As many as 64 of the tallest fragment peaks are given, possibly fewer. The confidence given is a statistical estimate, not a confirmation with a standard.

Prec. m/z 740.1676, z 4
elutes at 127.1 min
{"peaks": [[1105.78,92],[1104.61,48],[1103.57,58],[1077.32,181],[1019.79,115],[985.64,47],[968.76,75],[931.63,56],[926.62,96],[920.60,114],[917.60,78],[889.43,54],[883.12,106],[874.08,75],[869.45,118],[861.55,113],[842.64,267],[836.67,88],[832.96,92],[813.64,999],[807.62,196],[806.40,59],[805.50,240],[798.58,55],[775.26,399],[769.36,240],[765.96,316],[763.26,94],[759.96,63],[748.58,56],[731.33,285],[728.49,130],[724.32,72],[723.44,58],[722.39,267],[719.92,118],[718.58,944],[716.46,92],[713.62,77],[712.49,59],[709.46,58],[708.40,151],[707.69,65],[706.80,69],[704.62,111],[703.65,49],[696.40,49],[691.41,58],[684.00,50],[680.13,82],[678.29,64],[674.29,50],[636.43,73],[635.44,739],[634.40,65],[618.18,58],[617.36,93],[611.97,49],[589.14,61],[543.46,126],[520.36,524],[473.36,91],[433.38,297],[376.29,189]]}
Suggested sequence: VLTPTQVK(+229.16)NRPTSISWDGLDSGK(+229.16)
Reliability: firm, 99%
Modifications: a TMT 6/10/11-plex tag on K8 and a TMT 6/10/11-plex tag on K23 | Formula: C125[13C]8H219N33[15N]2O40 | Error: +0.9 ppm | Intensity explained: 63% | Bonds covered: 11 of 22 | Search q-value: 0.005 | From protein: Phosphatidylethanolamine-binding protein 1 (PEBP1, P30086) | Residues: 40-62 | Species: Homo sapiens | Measured neutral mass: 2956.641 Da | Order taken from the database: V1-K8, N9-R10, P11-I14
Ions assigned: 376.29 = y1, 433.38 = y2, 520.36 = y3, 635.44 = y4, 748.58 = y5, 805.50 = y6, 920.60 = y7, 931.63 = y15(2+), 684.00 = b10(2+), 883.12 = b14(2+), 926.62 = b15(2+), 1019.79 = b16(2+), 680.13 = b16(3+), 1077.32 = b17(2+), 718.58 = b17(3+), 1105.78 = b18(2+), 775.26 = b19(3+), 813.64 = b20(3+), 842.64 = b21(3+), 861.55 = b22(3+), 617.36 = y4-H2O, 722.39 = b7-NH3, 917.60 = b15-H2O(2+), 636.43 = y4 M+1, 723.44 = b7-NH3 M+1, 806.40 = y6 M+1

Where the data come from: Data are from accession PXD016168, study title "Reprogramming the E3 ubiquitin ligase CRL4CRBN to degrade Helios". This one is from Homo sapiens. Sample details: run type: fraction series; strain: Jurkat; material: cells; health: T-cell acute lymphoblastic leukemia cell line; time: 4 hours; tmt channels: vehicle (DMSO) x3, ALV1 1 µM, ALV2 1 µM; fraction: 13. Proteins were proteolysed with trypsin. Fragmentation: CID; instrument: Orbitrap Fusion Lumos. MS2 resolution: low (0.5 m/z tolerance).